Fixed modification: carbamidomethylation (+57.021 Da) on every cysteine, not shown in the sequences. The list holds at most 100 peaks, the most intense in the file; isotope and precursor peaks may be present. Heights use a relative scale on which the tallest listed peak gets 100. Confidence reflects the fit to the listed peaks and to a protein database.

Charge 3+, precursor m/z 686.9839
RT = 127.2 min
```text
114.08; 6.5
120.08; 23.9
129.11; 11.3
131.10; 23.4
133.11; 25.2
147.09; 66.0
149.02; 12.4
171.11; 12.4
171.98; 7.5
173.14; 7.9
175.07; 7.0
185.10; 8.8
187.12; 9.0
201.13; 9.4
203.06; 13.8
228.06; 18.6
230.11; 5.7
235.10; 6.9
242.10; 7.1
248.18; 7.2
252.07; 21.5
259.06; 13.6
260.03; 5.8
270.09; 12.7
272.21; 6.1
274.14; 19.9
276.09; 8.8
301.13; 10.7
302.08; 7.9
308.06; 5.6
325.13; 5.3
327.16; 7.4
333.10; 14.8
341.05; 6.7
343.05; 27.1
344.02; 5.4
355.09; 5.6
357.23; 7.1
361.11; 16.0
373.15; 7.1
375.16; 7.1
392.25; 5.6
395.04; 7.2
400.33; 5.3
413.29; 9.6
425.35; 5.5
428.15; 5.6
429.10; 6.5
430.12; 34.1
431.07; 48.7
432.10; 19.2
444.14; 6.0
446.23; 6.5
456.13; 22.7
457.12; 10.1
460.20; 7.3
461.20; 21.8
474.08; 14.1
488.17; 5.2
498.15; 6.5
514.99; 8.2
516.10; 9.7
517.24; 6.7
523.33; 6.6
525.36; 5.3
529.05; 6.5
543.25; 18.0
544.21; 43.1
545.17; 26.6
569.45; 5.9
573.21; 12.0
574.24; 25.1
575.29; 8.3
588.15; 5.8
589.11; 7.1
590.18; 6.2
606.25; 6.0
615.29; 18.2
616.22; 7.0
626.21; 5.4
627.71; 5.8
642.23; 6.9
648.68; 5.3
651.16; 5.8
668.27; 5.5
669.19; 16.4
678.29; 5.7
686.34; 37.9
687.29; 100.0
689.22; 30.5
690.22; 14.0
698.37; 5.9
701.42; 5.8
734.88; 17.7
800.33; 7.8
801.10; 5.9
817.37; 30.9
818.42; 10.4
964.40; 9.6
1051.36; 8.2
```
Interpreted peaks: 175.07 y1 +R | 461.20 y4 +QSA | 574.24 y5 +L | 689.22 y6 +D | 817.37 y7 +Q | 964.40 y8 +F | 606.25 y10²⁺ +CS | 114.08 b1 +[Acetyl]-A | 274.14 b2 +C | 361.11 b3 +S | 474.08 b4 +I | 573.21 b5 +V | 228.06 y2-H2O | 444.14 y4-NH3 | 343.05 b3-H2O | 456.13 b4-H2O | 333.10 y3 or a3 | 120.08 immonium F | 575.29 y5 isotope | 690.22 y6 isotope | 818.42 y7 isotope
Top candidate: [Acetyl]-ACSIVQFCSFQDLQSAR
Probability correct: 99%
Lower-ranked matches: none found
Mods: acetylation on the N-terminus | Molecular formula: C87H135N25O29S2 | Error: -0.0 ppm | Matched intensity: 26% | Bonds covered: 12 of 16 | Protein match: Rab3 GTPase-activating protein non-catalytic subunit (Rab3gap2, Q8BMG7) | Organism: Mus musculus | Measured neutral mass: 2057.930 Da | Order not shown by the fragments: Q6-F7, C8-S9, Q14-A16

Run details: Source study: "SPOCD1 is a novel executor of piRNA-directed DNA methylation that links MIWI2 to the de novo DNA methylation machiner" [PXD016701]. The sample is from Mus musculus. Recorded for this sample: material: foetal testis; time: embryonic day 16.5; genotype: Spocd1 HA-tagged (Spocd1HA/+); treatment: benzonase; extract: anti-HA immunoprecipitation. The digesting enzyme was trypsin. Spectra were recorded on Orbitrap Fusion Lumos using HCD fragmentation. Fragment tolerance: 0.5 m/z.